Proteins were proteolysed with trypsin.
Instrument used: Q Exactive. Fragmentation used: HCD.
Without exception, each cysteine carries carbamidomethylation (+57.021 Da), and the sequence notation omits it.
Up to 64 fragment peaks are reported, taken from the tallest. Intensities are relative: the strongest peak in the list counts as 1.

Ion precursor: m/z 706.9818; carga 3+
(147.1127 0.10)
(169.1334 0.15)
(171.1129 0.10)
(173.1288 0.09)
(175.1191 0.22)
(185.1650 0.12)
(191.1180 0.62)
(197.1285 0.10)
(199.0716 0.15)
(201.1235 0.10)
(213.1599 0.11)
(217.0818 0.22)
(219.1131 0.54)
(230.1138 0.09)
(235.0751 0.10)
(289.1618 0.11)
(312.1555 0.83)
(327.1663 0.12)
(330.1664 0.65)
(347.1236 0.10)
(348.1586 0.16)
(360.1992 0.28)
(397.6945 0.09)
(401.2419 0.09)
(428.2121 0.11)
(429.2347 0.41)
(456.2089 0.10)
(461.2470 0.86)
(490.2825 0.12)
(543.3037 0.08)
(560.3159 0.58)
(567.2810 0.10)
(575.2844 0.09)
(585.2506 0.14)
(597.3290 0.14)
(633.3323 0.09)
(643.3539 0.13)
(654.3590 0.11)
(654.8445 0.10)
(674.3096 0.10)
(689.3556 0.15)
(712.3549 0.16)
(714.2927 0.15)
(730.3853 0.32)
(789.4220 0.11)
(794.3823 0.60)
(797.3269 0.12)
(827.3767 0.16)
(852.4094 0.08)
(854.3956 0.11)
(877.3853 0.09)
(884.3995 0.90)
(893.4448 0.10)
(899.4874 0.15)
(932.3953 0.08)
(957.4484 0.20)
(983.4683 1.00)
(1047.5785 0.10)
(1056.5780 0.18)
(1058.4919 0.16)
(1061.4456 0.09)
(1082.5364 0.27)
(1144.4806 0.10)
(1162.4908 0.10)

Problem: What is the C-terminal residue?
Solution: R, that is, arginine.

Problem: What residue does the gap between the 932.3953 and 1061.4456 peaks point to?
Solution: The match is glutamate (E): gap 129.0503, residue mass 129.0426.

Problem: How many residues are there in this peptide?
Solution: 18 residues.

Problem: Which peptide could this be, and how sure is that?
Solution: AFEPTQEEETYSM[+15.9949]VTANR - near certain

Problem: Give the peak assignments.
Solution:
175.1191	y1
289.1618	y2
360.1992	y3
461.2470	y4
560.3159	y5
794.3823	y7
397.6945	y7++
957.4484	y8
1058.4919	y9
219.1131	b2
348.1586	b3
674.3096	b6
932.3953	b8
1061.4456	b9
1162.4908	b10
643.3539	y6-CH4SO
730.3853	y7-CH4SO
893.4448	y8-CH4SO
877.3853	y15-H2O++
1144.4806	b10-H2O
191.1180	a2
327.1663	PTQ internal
456.2089	EPTQ internal
585.2506	PTQEE internal
714.2927	PTQEEE internal
Another precursor seems to contribute: DTLVVGDDTFTTK, charge 2, m/z 706.35; its peaks: y1 147.1127, b2 217.0818, b3 330.1664, b4 429.2347, y5 597.3290, y6 712.3549, y7 827.3767, y8 884.3995, y9 983.4683, y10 1082.5364